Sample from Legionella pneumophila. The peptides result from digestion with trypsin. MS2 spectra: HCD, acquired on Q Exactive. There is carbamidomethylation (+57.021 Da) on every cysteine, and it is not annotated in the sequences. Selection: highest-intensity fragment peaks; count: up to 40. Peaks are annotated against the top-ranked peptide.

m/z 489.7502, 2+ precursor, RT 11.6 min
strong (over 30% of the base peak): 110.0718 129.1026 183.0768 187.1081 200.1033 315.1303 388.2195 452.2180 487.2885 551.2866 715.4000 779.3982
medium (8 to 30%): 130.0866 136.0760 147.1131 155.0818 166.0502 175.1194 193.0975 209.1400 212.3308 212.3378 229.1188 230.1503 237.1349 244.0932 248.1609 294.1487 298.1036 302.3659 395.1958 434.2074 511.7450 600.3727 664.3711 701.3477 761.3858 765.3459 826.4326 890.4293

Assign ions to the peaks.
129.1026 y1-H2O
130.0866 y1-NH3
147.1131 y1
183.0768 b2-NH3
200.1033 b2
229.1188 int(DL)
230.1503 y2-CH4SO
244.0932 int(QD)
294.1487 y2
298.1036 b3-NH3
315.1303 b3
388.2195 y4-CH4SO
395.1958 y3
434.2074 y4-H2O
452.2180 y4
487.2885 y5-CH4SO
551.2866 y5
600.3727 y6-CH4SO
664.3711 y6
715.4000 y7-CH4SO
761.3858 y7-H2O
779.3982 y7
890.4293 y8-NH3

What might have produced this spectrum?
AQDLVGTM[Oxidation]K
Match confidence: 99%

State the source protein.
Coiled coil domain protein (ceg25, A0A378K4X2), residues 134 to 142 (not unique: other genes encoding it, 1).

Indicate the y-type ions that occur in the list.
y1, y2, y3, y4, y5, y6 and y7.

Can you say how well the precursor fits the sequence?
Using the theoretical m/z of 489.7499, one obtains an error of +0.7 ppm.